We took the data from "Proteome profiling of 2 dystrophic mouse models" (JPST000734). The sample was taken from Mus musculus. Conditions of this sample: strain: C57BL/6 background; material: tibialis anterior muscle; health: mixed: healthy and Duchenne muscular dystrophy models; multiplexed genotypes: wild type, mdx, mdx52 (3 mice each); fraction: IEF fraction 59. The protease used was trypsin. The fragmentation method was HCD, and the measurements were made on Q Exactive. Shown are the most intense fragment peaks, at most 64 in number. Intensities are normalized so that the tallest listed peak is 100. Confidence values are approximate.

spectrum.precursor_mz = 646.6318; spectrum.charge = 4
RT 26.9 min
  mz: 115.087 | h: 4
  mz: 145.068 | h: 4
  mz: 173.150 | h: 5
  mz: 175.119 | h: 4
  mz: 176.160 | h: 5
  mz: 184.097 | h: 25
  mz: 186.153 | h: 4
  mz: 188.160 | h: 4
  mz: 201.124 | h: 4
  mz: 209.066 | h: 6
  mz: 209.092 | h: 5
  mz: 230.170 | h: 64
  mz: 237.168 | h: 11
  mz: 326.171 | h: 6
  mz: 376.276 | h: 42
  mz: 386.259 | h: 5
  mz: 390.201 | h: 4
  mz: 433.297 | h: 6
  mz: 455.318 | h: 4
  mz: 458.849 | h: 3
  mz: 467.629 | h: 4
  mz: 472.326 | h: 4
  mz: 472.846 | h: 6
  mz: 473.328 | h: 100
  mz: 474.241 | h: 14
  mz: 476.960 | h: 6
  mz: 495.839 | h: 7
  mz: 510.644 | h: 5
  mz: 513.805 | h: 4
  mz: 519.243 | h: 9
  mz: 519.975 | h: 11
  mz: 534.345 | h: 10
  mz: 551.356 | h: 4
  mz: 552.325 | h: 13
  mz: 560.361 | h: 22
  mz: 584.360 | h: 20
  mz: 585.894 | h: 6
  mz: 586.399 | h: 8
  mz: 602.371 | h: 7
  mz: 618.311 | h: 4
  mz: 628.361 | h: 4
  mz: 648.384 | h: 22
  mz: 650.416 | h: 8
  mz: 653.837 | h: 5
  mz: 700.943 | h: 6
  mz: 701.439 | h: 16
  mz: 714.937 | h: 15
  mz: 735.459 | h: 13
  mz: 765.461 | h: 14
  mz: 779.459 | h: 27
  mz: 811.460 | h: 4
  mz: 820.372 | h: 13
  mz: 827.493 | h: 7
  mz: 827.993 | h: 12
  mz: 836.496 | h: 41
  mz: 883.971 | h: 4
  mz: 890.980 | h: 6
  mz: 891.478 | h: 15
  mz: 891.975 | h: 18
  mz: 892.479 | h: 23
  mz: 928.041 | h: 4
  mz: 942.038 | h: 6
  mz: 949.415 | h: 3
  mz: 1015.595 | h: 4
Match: (+229.16)-K(+229.16)K(+229.16)PEEEEPK(+100.02)VEPK(+229.16)
Assignment confidence: high, 90%
PTMs: a TMT 6/10/11-plex tag on the N-terminus, a TMT 6/10/11-plex tag on K1, a TMT 6/10/11-plex tag on K2, succinylation on K9 and a TMT 6/10/11-plex tag on K13; Chemical formula: C105[13C]16H199N21[15N]4O35; Matched intensity: 50%; Backbone bonds with an ion: 10 of 12; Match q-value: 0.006; Taxon: Mus musculus; Neutral mass: 2582.498 Da; Order not fixed by the main ion series: K1-K2, P3-E4
Annotation:
  376.276 y1 +K(+229.16)
  473.328 y2 +P
  237.168 y2++
  602.371 y3 +E
  701.439 y4 +V
  513.805 y6++ +PK(+100.02)
  472.846 b2++ +(+229.16)-K(+229.16)K(+229.16)
  585.894 b4++ +PE
  650.416 b5++ +E
  714.937 b6++ +E
  476.960 b6+++
  779.459 b7++ +E
  519.975 b7+++
  552.325 b8+++ +P
  942.038 b9++ +K(+100.02)
  628.361 b9+++
  455.318 y2-H2O
  584.360 y3-H2O
  326.171 internal-PK(+100.02)
  230.170 whole tag
  586.399 b4++ 13C